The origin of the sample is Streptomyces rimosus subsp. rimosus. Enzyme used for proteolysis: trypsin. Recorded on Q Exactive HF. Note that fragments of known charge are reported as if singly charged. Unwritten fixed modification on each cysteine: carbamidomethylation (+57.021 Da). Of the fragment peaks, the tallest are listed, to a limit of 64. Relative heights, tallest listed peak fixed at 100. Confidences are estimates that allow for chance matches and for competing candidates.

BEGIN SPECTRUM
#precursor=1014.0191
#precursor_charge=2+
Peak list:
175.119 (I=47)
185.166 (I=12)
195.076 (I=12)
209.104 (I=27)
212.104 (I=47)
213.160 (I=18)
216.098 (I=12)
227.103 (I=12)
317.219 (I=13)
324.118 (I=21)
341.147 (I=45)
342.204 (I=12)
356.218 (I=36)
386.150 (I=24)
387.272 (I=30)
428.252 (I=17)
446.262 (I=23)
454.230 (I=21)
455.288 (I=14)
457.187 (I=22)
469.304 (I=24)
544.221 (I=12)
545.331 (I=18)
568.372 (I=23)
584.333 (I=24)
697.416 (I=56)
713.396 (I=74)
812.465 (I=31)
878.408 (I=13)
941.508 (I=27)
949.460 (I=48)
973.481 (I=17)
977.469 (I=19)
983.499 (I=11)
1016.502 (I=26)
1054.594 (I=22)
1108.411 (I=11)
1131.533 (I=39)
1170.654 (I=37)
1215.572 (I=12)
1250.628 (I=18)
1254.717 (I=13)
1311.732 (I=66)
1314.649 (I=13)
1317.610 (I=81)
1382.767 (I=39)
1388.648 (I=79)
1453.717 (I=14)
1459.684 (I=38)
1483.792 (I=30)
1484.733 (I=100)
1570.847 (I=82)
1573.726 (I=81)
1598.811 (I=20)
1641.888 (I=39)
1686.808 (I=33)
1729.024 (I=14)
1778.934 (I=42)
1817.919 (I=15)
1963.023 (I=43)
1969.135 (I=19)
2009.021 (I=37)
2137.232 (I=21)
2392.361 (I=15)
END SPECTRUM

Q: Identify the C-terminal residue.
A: Residue: arginine (R).

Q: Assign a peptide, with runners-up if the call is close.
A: M(ox)THASTAGSLLEVPNDLVR [near certain, 99%]

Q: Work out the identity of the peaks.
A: 175.12 y(1), 387.27 y(3), 713.40 y(6), 812.47 y(7), 941.51 y(8), 1054.59 y(9), 1254.72 y(11), 1311.73 y(12), 1382.77 y(13), 1570.85 y(15), 1641.89 y(16), 1778.93 y(17), 386.15 b(3), 457.19 b(4), 544.22 b(5), 1215.57 b(12), 1314.65 b(13), 216.10 internal-AGS, 342.20 internal-LEV, 356.22 internal-LLE, 455.29 internal-LLEV

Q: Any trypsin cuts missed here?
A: No missed sites.